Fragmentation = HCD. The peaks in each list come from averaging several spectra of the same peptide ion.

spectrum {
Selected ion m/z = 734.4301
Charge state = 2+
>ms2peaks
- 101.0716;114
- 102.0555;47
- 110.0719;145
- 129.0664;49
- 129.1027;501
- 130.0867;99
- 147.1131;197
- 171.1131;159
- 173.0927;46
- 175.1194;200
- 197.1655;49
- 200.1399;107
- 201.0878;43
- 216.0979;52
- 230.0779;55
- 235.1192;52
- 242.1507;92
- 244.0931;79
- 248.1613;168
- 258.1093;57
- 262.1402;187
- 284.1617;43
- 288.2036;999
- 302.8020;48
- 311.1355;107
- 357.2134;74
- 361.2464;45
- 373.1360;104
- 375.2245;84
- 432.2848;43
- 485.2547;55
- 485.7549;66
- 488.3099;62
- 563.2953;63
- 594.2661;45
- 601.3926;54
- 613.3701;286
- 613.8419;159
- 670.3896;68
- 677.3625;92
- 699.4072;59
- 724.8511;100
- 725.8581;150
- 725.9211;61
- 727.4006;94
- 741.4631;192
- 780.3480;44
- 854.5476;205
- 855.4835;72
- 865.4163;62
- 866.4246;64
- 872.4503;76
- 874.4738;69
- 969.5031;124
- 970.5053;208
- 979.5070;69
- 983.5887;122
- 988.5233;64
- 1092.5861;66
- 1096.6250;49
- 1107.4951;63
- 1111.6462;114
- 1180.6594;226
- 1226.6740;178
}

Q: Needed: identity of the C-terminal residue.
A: Arginine, written R.

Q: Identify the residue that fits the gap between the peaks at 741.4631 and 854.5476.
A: A residue mass of 113.0841, that of leucine or isoleucine (L/I), matches the observed gap of 113.0845.

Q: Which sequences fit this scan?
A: KIDQEIKPLDLR 0.99

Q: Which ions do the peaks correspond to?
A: Q immonium (101.0716), E immonium (102.0555), y1 (175.1194), DQ-CO internal (216.0979), DQ internal (244.0931), QE internal (258.1093), y2 (288.2036), b3 (357.2134), DQE internal (373.1360), y5 (613.3701), y10++ (613.8419), y11++ (670.3896), a6 (699.4072), precursor-NH3++ (725.9211), b6 (727.4006), y6 (741.4631), y7 (854.5476), y8 (983.5887), y9 (1111.6462), b10 (1180.6594), y10 (1226.6740)

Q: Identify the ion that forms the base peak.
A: m/z 288.2036 is y2: the last 2 residues (LR), charge 1+.

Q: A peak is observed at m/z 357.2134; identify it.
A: The identity of the m/z 357.2134 peak is b3: the first 3 residues (KID), charge 1+.

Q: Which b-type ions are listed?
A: b3, b6 and b10.